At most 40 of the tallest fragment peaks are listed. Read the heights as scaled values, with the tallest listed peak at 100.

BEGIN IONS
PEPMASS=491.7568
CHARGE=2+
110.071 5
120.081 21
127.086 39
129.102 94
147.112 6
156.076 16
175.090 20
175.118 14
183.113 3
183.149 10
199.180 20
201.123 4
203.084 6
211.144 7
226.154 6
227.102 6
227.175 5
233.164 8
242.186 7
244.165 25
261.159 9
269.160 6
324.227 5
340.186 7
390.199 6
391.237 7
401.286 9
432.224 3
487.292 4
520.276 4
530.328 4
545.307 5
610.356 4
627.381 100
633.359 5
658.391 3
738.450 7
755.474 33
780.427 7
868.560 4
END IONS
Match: AMFLEFPK
Confidence: secure
Modified residues: none
Formula: C48H71N9O11S
Monoisotopic mass: 981.4994 Da
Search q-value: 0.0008
Residues the ladder does not order: A1-M2
What each peak is: 120.081 Imm-F; 129.102 y1-H2O; 147.112 y1; 175.090 a2; 203.084 b2; 226.154 y2-H2O; 244.165 y2; 391.237 y3; 520.276 y4; 633.359 y5; 780.427 y6

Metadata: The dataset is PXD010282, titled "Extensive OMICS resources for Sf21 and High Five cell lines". The study's record names Spodoptera frugiperda and Trichoplusia ni. Conditions of this sample: strain: Sf21; material: cells; extract: tryptic peptides, high pH reversed-phase prefractionated; method: MaxQuant Andromeda peak list, HCD FTMS. Proteins were cut into peptides with trypsin. Processing: isotope clusters collapsed and converted to charge 1; other peaks left as measured.